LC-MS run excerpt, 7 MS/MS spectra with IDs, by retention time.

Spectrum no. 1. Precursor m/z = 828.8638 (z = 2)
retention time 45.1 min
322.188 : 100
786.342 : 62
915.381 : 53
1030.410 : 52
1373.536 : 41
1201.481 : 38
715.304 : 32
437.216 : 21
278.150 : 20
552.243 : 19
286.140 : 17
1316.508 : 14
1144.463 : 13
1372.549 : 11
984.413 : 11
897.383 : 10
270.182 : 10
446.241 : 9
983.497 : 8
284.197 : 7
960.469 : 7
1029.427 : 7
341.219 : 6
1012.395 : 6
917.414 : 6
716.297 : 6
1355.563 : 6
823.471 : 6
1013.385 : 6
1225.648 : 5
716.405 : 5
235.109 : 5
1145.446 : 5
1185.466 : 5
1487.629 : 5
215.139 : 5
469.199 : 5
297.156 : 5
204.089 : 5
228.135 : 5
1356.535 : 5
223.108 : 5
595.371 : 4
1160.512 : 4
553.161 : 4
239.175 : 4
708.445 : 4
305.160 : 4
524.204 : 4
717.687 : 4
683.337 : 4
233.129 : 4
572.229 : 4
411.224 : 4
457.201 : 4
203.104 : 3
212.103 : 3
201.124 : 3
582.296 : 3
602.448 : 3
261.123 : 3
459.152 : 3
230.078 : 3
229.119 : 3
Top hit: GLLGDGNN(deam)EAYDDFR (probable, 90%) / GLLGDGN(deam)NEAYDDFR (unlikely, 10%)
Modified residues: deamidation on N8 | Precursor error: +4.0 ppm | Matched intensity: 68%
Interpreted peaks (first sequence): 230.078 [NN(deam) internal] | 235.109 [AY internal] | 284.197 [b3] | 286.140 [LGD internal] | 305.160 [y2-NH3] | 322.188 [y2] | 341.219 [b4] | 437.216 [y3] | 552.243 [y4] | 715.304 [y5] | 786.342 [y6] | 897.383 [y7-H2O] | 915.381 [y7] | 1012.395 [y8-H2O] | 1013.385 [y8-NH3] | 1030.410 [y8] | 1144.463 [y9] | 1201.481 [y10] | 1316.508 [y11] | 1373.536 [y12]

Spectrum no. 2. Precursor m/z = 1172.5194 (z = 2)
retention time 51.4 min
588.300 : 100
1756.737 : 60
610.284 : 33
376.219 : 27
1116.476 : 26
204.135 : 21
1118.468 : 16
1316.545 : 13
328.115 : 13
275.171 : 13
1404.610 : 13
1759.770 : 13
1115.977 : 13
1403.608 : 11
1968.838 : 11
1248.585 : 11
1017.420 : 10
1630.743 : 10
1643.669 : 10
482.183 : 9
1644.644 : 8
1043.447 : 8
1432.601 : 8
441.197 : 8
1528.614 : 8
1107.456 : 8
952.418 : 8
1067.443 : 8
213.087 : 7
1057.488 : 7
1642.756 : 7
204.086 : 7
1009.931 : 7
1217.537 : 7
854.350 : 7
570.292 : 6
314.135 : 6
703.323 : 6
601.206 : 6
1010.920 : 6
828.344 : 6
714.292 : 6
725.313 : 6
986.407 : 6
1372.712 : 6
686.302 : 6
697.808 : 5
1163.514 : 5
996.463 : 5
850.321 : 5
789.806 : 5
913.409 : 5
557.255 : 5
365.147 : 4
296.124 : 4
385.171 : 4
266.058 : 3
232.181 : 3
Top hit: LPDDSGEGGLWVTYEDPDTAGK and a sodium ion in place of a proton (+21.982 Da), position not fixed by the fragments (probable, 90%)
Interpreted peaks: 204.135 [y2] | 213.087 [PD internal] | 275.171 [y3] | 296.124 [PDT-H2O internal] | 314.135 [PDT internal] | 328.115 [PDD internal] | 376.219 [y4] | 385.171 [PDTA internal] | 441.197 [b4] | 570.292 [y6-H2O] | 588.300 [y6] | 686.302 [y7-NH3] | 703.323 [y7] | 714.292 [b7] | 828.344 [b9] | 854.350 [y8] | 952.418 [y18++] | 1009.931 [y19++] | 1017.420 [y9] | 1067.443 [y20++] | 1107.456 [y21-NH3++] | 1115.977 [y21++] | 1116.476 [y21++ M+1] | 1118.468 [y10] | 1163.514 [p-H2O++] | 1217.537 [y11] | 1403.608 [y12] | 1404.610 [y12 M+1] | 1630.743 [y15] | 1756.737 [b16] | 1759.770 [y16] | 1968.838 [b18]

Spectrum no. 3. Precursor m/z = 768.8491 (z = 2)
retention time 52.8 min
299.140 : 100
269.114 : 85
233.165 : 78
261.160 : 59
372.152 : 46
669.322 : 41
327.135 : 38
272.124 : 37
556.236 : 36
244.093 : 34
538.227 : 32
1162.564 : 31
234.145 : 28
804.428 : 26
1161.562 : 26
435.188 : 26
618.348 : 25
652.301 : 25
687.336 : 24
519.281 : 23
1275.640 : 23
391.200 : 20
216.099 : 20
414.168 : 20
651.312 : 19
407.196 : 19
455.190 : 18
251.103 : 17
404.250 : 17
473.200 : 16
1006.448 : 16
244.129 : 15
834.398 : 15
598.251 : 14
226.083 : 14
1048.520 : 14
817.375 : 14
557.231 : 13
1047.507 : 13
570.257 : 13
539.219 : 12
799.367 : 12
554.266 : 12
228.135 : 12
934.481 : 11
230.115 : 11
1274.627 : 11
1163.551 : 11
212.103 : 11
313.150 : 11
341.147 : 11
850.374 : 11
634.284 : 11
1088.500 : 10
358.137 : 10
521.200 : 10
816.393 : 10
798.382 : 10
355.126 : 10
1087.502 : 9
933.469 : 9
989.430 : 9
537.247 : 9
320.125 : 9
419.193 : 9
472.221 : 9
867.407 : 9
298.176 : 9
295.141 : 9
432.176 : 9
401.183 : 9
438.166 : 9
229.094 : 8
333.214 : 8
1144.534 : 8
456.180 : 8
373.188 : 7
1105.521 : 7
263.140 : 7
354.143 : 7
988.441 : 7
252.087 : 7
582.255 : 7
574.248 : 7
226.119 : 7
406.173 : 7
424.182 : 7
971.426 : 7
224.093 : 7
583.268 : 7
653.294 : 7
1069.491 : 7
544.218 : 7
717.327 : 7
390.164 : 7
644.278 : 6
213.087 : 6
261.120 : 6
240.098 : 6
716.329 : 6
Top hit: NEQTTLFN(deam)GVYYS (confident, 98%)
Modified residues: deamidation on N8 | Precursor error: +3.7 ppm | Matched intensity: 37%
Interpreted peaks: 216.099 [a2] | 226.083 [b2-H2O] | 244.093 [b2] | 251.103 [y2-H2O] | 269.114 [y2] | 272.124 [N(deam)GV internal] | 320.125 [FN(deam)G internal] | 354.143 [b3-H2O] | 355.126 [b3-NH3] | 372.152 [b3] | 414.168 [y3-H2O] | 419.193 [FN(deam)GV internal] | 432.176 [y3] | 435.188 [N(deam)GVY internal] | 455.190 [b4-H2O] | 456.180 [b4-NH3] | 473.200 [b4] | 556.236 [b5-H2O] | 570.257 [y5-H2O] | 574.248 [b5] | 669.322 [b6-H2O] | 687.336 [b6] | 816.393 [b7-H2O] | 817.375 [b7-NH3] | 834.398 [b7] | 850.374 [y7] | 988.441 [b9-H2O] | 989.430 [b9-NH3] | 1006.448 [b9] | 1087.502 [b10-H2O] | 1088.500 [b10-NH3] | 1105.521 [b10]

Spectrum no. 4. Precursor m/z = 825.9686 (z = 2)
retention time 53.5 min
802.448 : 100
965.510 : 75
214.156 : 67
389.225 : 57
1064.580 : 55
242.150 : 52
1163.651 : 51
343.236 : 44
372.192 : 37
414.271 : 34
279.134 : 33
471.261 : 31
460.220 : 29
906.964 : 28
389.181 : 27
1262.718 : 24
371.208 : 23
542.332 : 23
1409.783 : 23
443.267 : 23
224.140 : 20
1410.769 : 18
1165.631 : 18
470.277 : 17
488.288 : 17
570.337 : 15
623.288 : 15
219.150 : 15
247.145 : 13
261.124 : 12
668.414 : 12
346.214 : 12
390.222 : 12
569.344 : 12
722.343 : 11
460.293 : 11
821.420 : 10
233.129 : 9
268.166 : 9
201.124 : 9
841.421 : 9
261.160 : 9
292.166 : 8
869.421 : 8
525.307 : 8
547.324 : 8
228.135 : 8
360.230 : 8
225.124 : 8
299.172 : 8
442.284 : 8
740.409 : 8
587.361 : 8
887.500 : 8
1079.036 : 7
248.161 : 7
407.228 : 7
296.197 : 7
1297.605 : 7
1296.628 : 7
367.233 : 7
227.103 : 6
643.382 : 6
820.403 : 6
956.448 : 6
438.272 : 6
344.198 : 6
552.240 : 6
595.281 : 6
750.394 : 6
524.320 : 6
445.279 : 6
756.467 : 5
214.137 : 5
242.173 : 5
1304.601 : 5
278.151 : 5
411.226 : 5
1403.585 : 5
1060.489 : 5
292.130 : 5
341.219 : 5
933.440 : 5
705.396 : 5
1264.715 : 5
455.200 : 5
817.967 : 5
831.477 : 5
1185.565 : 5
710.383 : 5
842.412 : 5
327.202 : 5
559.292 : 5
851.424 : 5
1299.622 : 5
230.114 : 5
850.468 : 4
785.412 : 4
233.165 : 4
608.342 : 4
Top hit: QLFVVVYPYQAPVK (confident, 99%)
Modified residues: none | Precursor error: +2.7 ppm | Matched intensity: 63%
Interpreted peaks: 214.156 [a2] | 219.150 [FV-CO internal] | 224.140 [b2-H2O] | 225.124 [b2-NH3] | 233.129 [YP-CO internal] | 233.165 [LF-CO internal] | 242.150 [b2] | 247.145 [FV internal] | 261.124 [YP internal] | 261.160 [LF internal] | 268.166 [APV internal] | 292.130 [YQ internal] | 343.236 [y3] | 346.214 [FVV internal] | 360.230 [LFV internal] | 371.208 [b3-H2O] | 372.192 [b3-NH3] | 389.181 [PYQ internal] | 414.271 [y4] | 445.279 [FVVV internal] | 460.220 [PYQA internal] | 460.293 [a4] | 470.277 [b4-H2O] | 471.261 [b4-NH3] | 488.288 [b4] | 525.307 [y5-NH3] | 542.332 [y5] | 569.344 [b5-H2O] | 587.361 [b5] | 668.414 [b6-H2O] | 705.396 [y6] | 802.448 [y7] | 831.477 [b7-H2O] | 965.510 [y8] | 1064.580 [y9] | 1163.651 [y10] | 1262.718 [y11] | 1409.783 [y12]

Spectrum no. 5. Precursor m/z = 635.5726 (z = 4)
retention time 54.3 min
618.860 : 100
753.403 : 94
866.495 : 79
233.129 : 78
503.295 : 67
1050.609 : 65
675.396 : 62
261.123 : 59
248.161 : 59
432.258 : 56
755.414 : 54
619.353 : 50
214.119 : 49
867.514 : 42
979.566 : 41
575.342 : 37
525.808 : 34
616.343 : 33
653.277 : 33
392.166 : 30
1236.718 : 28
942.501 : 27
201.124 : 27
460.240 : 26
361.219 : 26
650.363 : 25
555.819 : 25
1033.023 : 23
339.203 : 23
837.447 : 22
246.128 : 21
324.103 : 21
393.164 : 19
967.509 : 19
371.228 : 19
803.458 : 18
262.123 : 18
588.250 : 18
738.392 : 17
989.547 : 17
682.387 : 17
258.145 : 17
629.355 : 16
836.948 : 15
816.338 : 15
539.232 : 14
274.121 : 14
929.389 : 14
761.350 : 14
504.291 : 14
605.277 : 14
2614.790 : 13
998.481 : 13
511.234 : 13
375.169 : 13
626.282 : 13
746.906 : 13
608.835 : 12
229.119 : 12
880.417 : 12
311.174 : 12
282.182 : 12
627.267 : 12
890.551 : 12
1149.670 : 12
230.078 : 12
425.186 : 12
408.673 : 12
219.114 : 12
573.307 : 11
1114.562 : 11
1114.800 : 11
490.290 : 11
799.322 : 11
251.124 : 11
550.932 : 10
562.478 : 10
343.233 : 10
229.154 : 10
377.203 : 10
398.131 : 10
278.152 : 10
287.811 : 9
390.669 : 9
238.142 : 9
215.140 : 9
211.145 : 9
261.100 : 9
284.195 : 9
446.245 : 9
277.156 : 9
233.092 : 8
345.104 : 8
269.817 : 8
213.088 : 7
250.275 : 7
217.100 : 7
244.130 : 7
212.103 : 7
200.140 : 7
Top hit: VNPYMFNYC(cam)LSVAILHRPDTK as its M+1 isotope (confident, 99%)
Modified residues: carbamidomethylation on C9 | Matched intensity: 60%
Interpreted peaks: 201.124 [LS internal] | 212.103 [NP internal] | 213.088 [PD internal] | 214.119 [b2] | 233.129 [PY-CO internal] | 246.128 [C(cam)L-CO internal] | 248.161 [y2] | 258.145 [SVA internal] | 261.123 [PY internal] | 274.121 [C(cam)L internal] | 284.195 [VAI internal] | 311.174 [b3] | 324.103 [YC(cam) internal] | 371.228 [LSVA internal] | 375.169 [NPY internal] | 377.203 [y6++] | 392.166 [PYM internal] | 425.186 [FNY internal] | 460.240 [y4] | 490.290 [y8++] | 525.808 [y9++] | 539.232 [PYMF internal] | 575.342 [y10++] | 588.250 [b5-NH3] | 605.277 [b5] | 616.343 [y5] | 618.860 [y11++] | 653.277 [PYMFN internal] | 675.396 [y12++] | 746.906 [y13-NH3++] | 753.403 [y6] | 755.414 [y13++] | 816.338 [PYMFNY internal] | 836.948 [y14++] | 837.447 [y14++ M+1] | 866.495 [y7] | 967.509 [y16++] | 979.566 [y8] | 1033.023 [y17++] | 1050.609 [y9] | 1114.562 [y18++] | 1149.670 [y10] | 1236.718 [y11]

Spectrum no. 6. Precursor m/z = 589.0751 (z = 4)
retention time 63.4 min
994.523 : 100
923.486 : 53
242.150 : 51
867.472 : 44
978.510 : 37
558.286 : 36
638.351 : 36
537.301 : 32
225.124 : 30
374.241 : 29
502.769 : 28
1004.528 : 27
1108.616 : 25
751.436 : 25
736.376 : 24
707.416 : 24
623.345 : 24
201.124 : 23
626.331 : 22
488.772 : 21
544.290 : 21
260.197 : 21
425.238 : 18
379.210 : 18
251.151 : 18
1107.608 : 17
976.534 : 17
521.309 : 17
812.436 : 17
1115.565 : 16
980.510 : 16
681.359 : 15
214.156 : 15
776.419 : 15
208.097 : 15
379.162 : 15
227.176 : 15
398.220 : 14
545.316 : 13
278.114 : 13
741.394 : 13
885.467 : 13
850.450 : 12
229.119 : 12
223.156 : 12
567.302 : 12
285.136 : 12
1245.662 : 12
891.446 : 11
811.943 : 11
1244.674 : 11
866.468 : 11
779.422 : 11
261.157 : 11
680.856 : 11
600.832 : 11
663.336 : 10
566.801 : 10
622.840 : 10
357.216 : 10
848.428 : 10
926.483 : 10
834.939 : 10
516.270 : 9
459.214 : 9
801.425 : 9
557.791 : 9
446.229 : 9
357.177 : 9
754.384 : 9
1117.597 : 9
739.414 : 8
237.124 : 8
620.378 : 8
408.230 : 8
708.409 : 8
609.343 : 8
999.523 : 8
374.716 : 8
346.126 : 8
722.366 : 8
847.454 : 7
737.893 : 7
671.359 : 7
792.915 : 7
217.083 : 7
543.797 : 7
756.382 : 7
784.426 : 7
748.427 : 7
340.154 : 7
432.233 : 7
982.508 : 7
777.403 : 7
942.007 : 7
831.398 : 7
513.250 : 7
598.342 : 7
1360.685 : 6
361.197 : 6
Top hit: LQLDIFHLQHIAGDLTYNIK as its M+1 isotope (confident, 99%)
Modified residues: none | Matched intensity: 52%
Interpreted peaks: 201.124 [LD-CO internal] | 214.156 [a2] | 223.156 [HL-CO internal] | 225.124 [b2-NH3] | 229.119 [LD internal] | 242.150 [b2] | 251.151 [HL internal] | 260.197 [y2] | 278.114 [YN internal] | 285.136 [FH internal] | 357.177 [QLD internal] | 357.216 [y3-NH3] | 374.241 [y3] | 379.162 [TYN internal] | 379.210 [HLQ internal] | 398.220 [IFH internal] | 425.238 [b7-H2O++] | 513.250 [DIFH internal] | 516.270 [HLQH internal] | 537.301 [y4] | 622.840 [y11++] | 623.345 [b10++] | 638.351 [y5] | 751.436 [y6] | 792.915 [b14-NH3++] | 801.425 [b14++] | 811.943 [y14++] | 850.450 [b7-NH3] | 866.468 [y7] | 867.472 [b7] | 885.467 [y15++] | 923.486 [y8] | 942.007 [y16++] | 994.523 [y9] | 999.523 [y17++] | 1107.608 [y10] | 1108.616 [b9] | 1244.674 [y11] | 1245.662 [b10]

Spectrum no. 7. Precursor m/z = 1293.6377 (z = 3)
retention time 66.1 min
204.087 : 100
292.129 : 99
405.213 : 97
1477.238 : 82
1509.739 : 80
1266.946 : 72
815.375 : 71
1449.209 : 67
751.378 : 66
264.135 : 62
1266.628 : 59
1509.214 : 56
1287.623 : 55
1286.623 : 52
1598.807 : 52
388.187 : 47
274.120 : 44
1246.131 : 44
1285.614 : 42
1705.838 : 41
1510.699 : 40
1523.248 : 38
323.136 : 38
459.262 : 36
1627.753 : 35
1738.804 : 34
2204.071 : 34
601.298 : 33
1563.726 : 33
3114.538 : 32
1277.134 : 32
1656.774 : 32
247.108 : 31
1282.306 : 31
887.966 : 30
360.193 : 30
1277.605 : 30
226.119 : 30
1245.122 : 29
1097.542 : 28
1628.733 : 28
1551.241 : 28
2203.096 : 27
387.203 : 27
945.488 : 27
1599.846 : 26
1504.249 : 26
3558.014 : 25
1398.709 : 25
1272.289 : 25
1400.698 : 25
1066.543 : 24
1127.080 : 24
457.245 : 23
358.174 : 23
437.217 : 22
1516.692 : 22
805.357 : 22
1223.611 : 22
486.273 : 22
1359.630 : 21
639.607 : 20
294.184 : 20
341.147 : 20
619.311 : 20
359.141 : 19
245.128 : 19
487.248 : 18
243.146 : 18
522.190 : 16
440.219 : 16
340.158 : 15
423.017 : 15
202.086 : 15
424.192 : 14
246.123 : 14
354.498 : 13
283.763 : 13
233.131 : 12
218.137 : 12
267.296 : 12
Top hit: QYIVDNKPFGYPFDRPVTLPYYFNQPNM(ox)YFK as its M+1 isotope (probable, 90%)
Modified residues: oxidation on M28 | Matched intensity: 35%
Interpreted peaks: 264.135 [a2] | 274.120 [b2-H2O] | 292.129 [b2] | 294.184 [y2] | 358.174 [DNK internal] | 359.141 [PNM(ox) internal] | 387.203 [b3-H2O] | 388.187 [b3-NH3] | 405.213 [b3] | 440.219 [y3-NH3] | 457.245 [y3] | 486.273 [b4-H2O] | 487.248 [b4-NH3] | 601.298 [b5-H2O] | 619.311 [b5] | 751.378 [y6-CH4SO] | 815.375 [y6] | 1097.542 [y17++] | 1245.122 [y20-CH4SO++] | 1277.134 [y20++] | 1287.623 [p-NH3+++] | 1509.214 [y24++] | 1523.248 [b25-H2O++] | 1563.726 [y12-CH4SO]

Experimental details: The sample analysed here came from Galleria mellonella. Sample conditions: material: saliva; time: larva; medium: beeswax. The protease here was trypsin. Instrument: Q Exactive HF.